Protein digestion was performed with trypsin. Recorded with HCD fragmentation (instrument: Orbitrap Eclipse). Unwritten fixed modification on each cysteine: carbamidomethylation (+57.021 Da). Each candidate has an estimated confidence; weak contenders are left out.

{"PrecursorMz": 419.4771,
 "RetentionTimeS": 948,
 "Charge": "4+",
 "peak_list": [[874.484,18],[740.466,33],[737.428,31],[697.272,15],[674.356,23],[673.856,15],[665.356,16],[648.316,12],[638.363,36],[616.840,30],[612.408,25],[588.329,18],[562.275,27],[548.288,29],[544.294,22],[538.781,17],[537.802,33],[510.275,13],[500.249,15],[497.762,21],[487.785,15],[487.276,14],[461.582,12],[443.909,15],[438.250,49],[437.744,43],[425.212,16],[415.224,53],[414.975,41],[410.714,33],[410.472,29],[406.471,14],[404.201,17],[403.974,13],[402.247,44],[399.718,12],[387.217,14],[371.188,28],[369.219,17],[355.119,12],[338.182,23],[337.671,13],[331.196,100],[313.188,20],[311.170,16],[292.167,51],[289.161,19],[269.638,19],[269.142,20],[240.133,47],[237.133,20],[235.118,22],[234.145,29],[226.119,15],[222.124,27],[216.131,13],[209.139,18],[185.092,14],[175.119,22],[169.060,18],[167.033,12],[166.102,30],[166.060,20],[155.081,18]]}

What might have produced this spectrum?
EKANGTTVHVGIHPSK
Assignment confidence: confident

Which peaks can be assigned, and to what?
y3^2 166.102
int(PS) 185.092
int(VH-CO) 209.139
y2-H2O 216.131
y4-NH3^2 226.119
y2 234.145
int(HP) 235.118
int(VH) 237.133
b2-H2O 240.133
y8^3 292.167
b3-H2O 311.170
y3-H2O 313.188
y3 331.196
int(TVH) 338.182
y7^2 369.219
y15^4 387.217
precursor-H2O^4 414.975
precursor-NH3^4 415.224
b4-H2O 425.212
y8^2 437.744
y9^2 487.276
b5 500.249
b15^3 510.275
y10^2 537.802
b11-H2O^2 538.781
y11^2 588.329
y12^2 616.840
y6 638.363
y13-NH3^2 665.356
y13^2 673.856
y13^2 isotope 674.356
y7 737.428
y8 874.484
Probable second peptide in the scan: GCHVNECLNR, charge 3, m/z 420.18; its peaks: y1 175.119, y2 289.161, b3 355.119, y3 402.247, y4 562.275, b6 697.272